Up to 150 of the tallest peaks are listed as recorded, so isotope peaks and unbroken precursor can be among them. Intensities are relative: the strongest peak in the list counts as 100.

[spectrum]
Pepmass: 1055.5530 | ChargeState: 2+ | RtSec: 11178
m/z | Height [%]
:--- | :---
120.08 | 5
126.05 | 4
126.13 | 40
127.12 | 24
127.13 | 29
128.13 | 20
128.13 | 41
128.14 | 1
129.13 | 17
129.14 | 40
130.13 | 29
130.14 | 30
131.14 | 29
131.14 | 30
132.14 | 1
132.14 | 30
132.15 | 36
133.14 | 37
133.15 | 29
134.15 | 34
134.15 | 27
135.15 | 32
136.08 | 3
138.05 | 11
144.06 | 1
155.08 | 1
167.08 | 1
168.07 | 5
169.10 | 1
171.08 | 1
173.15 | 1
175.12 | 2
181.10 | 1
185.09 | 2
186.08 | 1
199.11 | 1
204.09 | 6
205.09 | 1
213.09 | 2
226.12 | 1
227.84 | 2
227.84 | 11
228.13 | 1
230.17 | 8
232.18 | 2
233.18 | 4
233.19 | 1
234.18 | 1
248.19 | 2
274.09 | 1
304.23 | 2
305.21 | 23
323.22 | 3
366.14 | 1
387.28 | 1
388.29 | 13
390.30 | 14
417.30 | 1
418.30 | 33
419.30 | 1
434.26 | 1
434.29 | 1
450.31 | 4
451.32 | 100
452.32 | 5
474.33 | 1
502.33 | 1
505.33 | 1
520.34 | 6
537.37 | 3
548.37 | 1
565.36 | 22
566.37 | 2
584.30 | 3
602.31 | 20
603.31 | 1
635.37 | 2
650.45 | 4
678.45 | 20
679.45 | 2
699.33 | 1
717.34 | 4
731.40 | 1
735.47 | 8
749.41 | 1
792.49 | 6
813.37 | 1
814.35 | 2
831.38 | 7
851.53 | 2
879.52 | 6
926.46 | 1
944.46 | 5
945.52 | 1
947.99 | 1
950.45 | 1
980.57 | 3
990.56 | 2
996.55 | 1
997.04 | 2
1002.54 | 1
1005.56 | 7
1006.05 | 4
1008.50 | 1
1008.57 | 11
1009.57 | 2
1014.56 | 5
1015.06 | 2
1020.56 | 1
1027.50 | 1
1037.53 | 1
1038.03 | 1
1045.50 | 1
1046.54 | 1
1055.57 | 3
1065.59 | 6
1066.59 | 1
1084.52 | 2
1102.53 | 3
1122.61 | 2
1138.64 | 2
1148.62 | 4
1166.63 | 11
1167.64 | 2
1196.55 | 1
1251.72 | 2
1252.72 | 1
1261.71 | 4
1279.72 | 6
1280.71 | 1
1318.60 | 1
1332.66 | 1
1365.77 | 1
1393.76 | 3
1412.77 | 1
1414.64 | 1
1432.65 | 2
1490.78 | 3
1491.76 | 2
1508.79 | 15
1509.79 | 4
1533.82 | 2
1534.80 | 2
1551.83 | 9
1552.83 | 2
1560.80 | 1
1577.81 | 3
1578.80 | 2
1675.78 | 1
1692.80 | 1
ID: (+304.21)-IFLGGSEGTLNDC(+47.98)K(+304.21)
Conf.: 90%
Chemical formula: C78[13C]14H150N18[15N]4O31S; Theoretical neutral mass: 2109.0909 Da; Precursor error: +0.3 ppm; Share of listed intensity explained: 85%; Cleavages seen: 13 of 13; From protein: E3 ubiquitin-protein ligase UHRF2 (UHRF2, Q96PU4); Location: 285-298; Measured neutral mass: 2109.091 Da; Residues the ladder does not order: none
What each peak is: y1 at 451.32 | tag reporter at 128.13 | tag reporter at 129.14 | tag reporter at 126.13 | tag reporter at 133.14 | tag reporter at 132.15 | tag reporter at 134.15 | b1 at 418.30 | tag reporter at 135.15 | tag reporter at 131.14 | tag reporter at 132.14 | tag reporter at 130.14 | tag reporter at 130.13 | tag reporter at 127.13 | tag reporter at 131.14 | tag reporter at 133.15 | tag reporter at 134.15 | tag reporter at 127.12 | tag ion at 305.21 | b2 at 565.36 | b3 at 678.45 | y2 at 602.31 | tag reporter at 128.13 | tag reporter at 129.13 | b12 at 1508.79 | a1 at 390.30 | b9 at 1166.63 | b7 at 1008.57 | b4 at 735.47 | y4 at 831.38 | b5 at 792.49 | b6 at 879.52 | b10 at 1279.72 | b8 at 1065.59 | y5 at 944.46 | immonium F at 120.08 | y1+i at 452.32 | b12+i at 1509.79 | a3 at 650.45 | y3 at 717.34 | b9-H2O at 1148.62 | b10-H2O at 1261.71 | a2 at 537.37 | b12-H2O at 1490.78 | a7 at 980.57 | y7 at 1102.53 | b11 at 1393.76 | y2-H2O at 584.30 | a6 at 851.53 | a9 at 1138.64 | b7+i at 1009.57 | y11 at 1432.65 | y4-NH3 at 814.35 | b9+i at 1167.64 | b2+i at 566.37 | b3+i at 679.45 | b12-NH3 at 1491.76 | y7-H2O at 1084.52 | b7-H2O at 990.56 | a10 at 1251.72 | b1+i at 419.30 | prec-H2O^2 at 1046.54 | b8+i at 1066.59 | y4-H2O at 813.37 | a10+i at 1252.72 | y2+i at 603.31 | tag reporter at 132.14 | y13 at 1692.80 | y11-H2O at 1414.64 | b10+i at 1280.71 | y5-H2O at 926.46 | y1-NH3 at 434.29 | y6 at 1045.50 | LN internal at 228.13 | a11 at 1365.77 | y3-H2O at 699.33 | tag reporter at 128.14 | y9 at 1318.60 | y13-NH3 at 1675.78 | y6-H2O at 1027.50

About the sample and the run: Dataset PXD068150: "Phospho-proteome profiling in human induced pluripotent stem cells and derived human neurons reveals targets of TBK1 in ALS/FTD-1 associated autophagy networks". This sample is of Homo sapiens origin. Recorded for this sample: method: TMTpro 18-plex, Orbitrap HCD MS2. Proteolysis was carried out with trypsin. Acquired with HCD fragmentation.